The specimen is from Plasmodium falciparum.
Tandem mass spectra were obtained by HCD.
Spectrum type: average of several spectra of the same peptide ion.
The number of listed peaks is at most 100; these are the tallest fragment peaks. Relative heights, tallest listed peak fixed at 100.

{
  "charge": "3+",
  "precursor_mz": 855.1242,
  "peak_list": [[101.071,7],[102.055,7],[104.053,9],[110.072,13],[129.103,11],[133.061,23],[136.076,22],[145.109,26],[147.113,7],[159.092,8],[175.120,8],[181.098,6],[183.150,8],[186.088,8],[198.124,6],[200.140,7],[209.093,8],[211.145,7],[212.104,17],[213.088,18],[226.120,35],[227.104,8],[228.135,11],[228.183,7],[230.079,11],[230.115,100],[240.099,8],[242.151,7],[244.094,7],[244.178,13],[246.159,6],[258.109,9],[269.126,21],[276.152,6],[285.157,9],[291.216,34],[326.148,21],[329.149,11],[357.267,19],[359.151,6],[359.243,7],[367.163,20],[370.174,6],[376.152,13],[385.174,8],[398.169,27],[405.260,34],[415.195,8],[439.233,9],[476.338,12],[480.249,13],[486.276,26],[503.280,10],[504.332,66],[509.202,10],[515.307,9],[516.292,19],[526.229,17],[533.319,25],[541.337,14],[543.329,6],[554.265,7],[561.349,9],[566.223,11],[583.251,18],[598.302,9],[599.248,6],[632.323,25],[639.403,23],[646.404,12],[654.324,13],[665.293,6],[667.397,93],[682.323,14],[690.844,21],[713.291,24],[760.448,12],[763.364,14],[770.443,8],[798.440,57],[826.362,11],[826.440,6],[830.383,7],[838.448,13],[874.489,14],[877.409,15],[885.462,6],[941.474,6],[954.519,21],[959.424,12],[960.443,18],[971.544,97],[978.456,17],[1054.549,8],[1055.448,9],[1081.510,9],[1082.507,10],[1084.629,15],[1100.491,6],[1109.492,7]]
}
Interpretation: [iTRAQ4plex]-VIFYMPGNEQGVIPNNIQNK[iTRAQ4plex]
Chance of being right: 0.99
Next best: -
Mods: an iTRAQ 4-plex tag on the N-terminus and an iTRAQ 4-plex tag on K20
Molecular formula: C110[13C]6H183N29[15N]2O32S
Explained intensity: 50%
Cleavages seen: 13 of 19
Order not shown by the fragments: P6-V12
Marked peaks:
m/z 971.544: y7
m/z 667.397: b4
m/z 504.332: b3
m/z 798.440: b5
m/z 291.216: y1
m/z 405.260: y2
m/z 398.169: PGNE internal
m/z 145.109: cleaved tag
m/z 486.276: y7++
m/z 533.319: y3
m/z 639.403: a4
m/z 136.076: immonium Y
m/z 326.148: PNN internal
m/z 954.519: y7-NH3
m/z 269.126: PGN internal
m/z 516.292: y3-NH3
m/z 357.267: b2
m/z 583.251: PGNEQG internal
m/z 526.229: PGNEQ internal
m/z 1084.629: y8
m/z 874.489: y6
m/z 244.178: b1
m/z 760.448: y5
m/z 476.338: a3
m/z 646.404: y4
m/z 439.233: IPNN internal
m/z 515.307: y3-H2O
m/z 104.053: immonium M
m/z 285.157: QGV internal
m/z 770.443: a5
m/z 102.055: immonium E
m/z 101.071: immonium Q
m/z 826.440: y14-NH3++